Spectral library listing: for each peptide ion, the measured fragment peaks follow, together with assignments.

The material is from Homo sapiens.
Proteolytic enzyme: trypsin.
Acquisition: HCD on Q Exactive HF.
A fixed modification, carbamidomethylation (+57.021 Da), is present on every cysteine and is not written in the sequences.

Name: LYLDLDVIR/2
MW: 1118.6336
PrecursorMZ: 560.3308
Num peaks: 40
84.0454 8
84.0816 9
86.0973 100 Imm-L/I
87.0561 4
88.0402 4 Imm-D
101.0723 7
102.0554 7
110.0729 7
117.1030 4
120.0817 32
129.1029 12
136.0766 35 Imm-Y
143.1183 5
147.1133 7
175.1201 17 y1
199.1804 4
201.1245 39
219.1756 6
228.1346 12
229.1196 26
244.0911 4
249.1621 28 a2
263.1414 13
277.1573 10 b2
328.1889 4
387.2686 5 y3
402.2139 6
419.2427 17
518.3113 11
542.3073 5
615.3858 11 y5
632.3790 4
665.3804 29
666.3718 5
730.4164 14 y6
776.4053 5
793.4360 22
843.4939 27 y7
892.4987 12
1006.5545 6 y8
Estimated confidence: 99%

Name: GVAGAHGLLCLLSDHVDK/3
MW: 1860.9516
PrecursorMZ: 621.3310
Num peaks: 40
129.1030 100 a2
130.0867 10 y1-NH3
133.0434 31 Imm-C(cam)
147.1133 11 y1
157.0977 38 b2
193.0985 9
246.1280 11
262.1418 17 y2
337.1646 9 internal-AGAH
340.1270 23 internal-SDH
361.2078 14 y3
439.1929 13 internal-SDHV
493.2538 10 b6
498.2694 37 y4
507.2694 15
552.2742 11
554.2296 11
613.3035 17 y5
663.3572 29 b8
664.3471 11
667.3045 9
682.3100 10 y6-H2O
700.3273 88 y6
753.8890 17 y13^2+
776.4437 43 b9
780.3864 17
795.4119 10 y7-H2O
813.4161 69 y7
845.4499 20
846.4684 9
853.4541 30 y16^2+
853.9414 26
854.4266 13
908.4714 10 y8-H2O
926.4927 33 y8
936.4760 49 b10
1049.5586 23 b11
1086.5488 18
1087.5256 11
1369.6936 14 y12
Estimated confidence: 99%

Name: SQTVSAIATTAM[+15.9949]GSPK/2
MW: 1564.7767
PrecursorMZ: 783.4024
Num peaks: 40
120.0817 17
129.1018 17 y1-H2O
175.1191 16
215.1401 40
216.0990 99 b2
225.1262 17
243.1367 16
244.1687 23 y2
299.1366 100 b3-H2O
300.1255 16 b3-NH3
317.1477 55 b3
341.1868 16
370.2120 20 y4-H2O
398.2049 43 b4-H2O
439.1939 16
469.1970 17
491.2415 32
538.2641 18
606.2825 29 y6
677.3156 23
707.3470 20 y7
740.3777 18
744.3971 22 y8-CH4SO
778.3539 41
808.3901 41 y8
815.4334 43 y9-CH4SO
879.4313 83 y9
907.3990 38
928.5115 30 y10-CH4SO
992.5195 51 y10
999.5492 21 y11-CH4SO
1008.4518 50
1063.5591 34 y11
1079.4918 20
1086.5865 57 y12-CH4SO
1150.5839 82 y12
1151.5532 36
1194.5226 24
1249.6696 18 y13
1350.6826 22 y14
Estimated confidence: 99%